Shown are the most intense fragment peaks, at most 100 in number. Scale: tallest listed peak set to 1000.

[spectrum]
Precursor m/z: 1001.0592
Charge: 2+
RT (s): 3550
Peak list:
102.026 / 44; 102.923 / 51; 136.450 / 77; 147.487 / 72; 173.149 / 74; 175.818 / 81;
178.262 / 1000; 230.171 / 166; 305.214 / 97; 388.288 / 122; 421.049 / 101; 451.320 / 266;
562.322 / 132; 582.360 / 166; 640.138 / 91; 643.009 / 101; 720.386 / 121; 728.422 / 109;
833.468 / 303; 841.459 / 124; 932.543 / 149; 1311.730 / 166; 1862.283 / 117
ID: DGDK[TMTpro]LVVEC[Carbamidomethyl]VMK[TMTpro] (confident)
Molecular formula: C74[13C]14H151N17[15N]4O26S2 | Theoretical neutral mass: 2000.0932 Da | Precursor mass error: +5.3 ppm | Bonds covered: 6 of 11 | Precursor neutral mass: 2000.104 Da | Order not shown by the fragments: D1-K4, V7-E8, C9-V10
Peak assignments:
* 305.21 = whole tag
* 451.32 = y1
* 582.36 = y2
* 720.39 = b4
* 833.47 = b5
* 841.46 = y4
* 932.54 = b6

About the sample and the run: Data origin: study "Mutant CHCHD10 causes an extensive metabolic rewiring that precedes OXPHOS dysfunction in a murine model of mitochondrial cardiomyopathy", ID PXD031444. Taxon: Mus musculus. Experimental condition: material: heart. The enzyme used for digestion was trypsin. The mass spectrometer used was Orbitrap Fusion Lumos, with HCD as the fragmentation method.